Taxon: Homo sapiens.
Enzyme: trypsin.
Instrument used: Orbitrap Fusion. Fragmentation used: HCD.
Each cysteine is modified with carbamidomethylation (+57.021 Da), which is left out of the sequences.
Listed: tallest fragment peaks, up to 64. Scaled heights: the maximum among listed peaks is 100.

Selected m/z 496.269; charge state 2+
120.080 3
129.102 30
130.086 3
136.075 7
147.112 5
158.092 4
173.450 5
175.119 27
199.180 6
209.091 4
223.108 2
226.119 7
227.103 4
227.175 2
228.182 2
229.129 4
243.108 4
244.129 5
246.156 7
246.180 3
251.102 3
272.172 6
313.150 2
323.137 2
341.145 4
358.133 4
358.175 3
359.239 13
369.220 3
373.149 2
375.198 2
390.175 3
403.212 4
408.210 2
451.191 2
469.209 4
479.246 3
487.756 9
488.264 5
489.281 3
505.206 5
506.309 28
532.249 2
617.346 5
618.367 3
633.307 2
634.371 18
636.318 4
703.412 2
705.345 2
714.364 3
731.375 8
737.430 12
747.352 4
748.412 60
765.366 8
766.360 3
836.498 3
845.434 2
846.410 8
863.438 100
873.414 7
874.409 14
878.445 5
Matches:
#1 KDNQFLAR	0.99
Calculated monoisotopic mass: 990.5247 Da; Intensity explained: 63%; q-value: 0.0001; Source protein: Nucleolar protein 14 (NOP14, P78316); Residues: 809-816
Marked peaks: 120.080 imm. F, 158.092 y1-NH3, 175.119 y1, 226.119 b2-H2O, 227.103 b2-NH3, 229.129 y2-NH3, 243.108 int(NQ), 244.129 b2, 246.156 y2, 341.145 b3-NH3, 358.175 b3, 359.239 y3, 390.175 int(NQF), 469.209 b4-NH3, 487.756 prec-NH3^2, 489.281 y4-NH3, 505.206 int(DNQF), 506.309 y4, 617.346 y5-NH3, 633.307 b5, 634.371 y5, 748.412 y6, 845.434 y7-H2O, 846.410 y7-NH3, 863.438 y7